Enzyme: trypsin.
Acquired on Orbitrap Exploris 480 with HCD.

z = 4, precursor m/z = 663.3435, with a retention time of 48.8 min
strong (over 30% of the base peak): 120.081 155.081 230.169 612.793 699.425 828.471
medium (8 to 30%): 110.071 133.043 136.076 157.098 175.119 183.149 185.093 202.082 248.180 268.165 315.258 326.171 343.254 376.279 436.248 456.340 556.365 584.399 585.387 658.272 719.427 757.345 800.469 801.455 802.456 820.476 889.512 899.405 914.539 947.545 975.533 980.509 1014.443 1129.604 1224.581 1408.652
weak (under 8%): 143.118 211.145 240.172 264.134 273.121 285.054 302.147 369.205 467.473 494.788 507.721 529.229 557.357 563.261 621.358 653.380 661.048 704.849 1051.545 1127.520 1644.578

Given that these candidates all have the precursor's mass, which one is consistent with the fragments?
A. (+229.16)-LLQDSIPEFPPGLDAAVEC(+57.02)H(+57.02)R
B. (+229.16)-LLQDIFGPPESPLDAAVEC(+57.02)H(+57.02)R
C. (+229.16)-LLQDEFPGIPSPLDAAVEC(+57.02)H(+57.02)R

Choice C ((+229.16)-LLQDEFPGIPSPLDAAVEC(+57.02)H(+57.02)R). Ion types: b and y; matched: 13 for A, 15 for B and 20 for C.

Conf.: very likely
Fragment ions: y1 (175.119), y2 (369.205), y3 (529.229), y4 (658.272), y5 (757.345), y7 (899.405), y8 (1014.443), y8^2 (507.721), y9 (1127.520), y10 (1224.581), y10^2 (612.793), y12 (1408.652), y12^2 (704.849), b1 (343.254), b2 (456.340), b3 (584.399), b4 (699.425), b5 (828.471), b6 (975.533), b8 (1129.604), a1 (315.258), a5 (800.469), a6 (947.545), int. PG (155.081), int. PS-CO (157.098), int. IP-CO (183.149), int. PS (185.093), int. IP (211.145), int. PGI (268.165), int. FPG (302.147), int. PLD (326.171), H immonium (110.071), F immonium (120.081), C(cam) immonium (133.043), whole tag (230.169)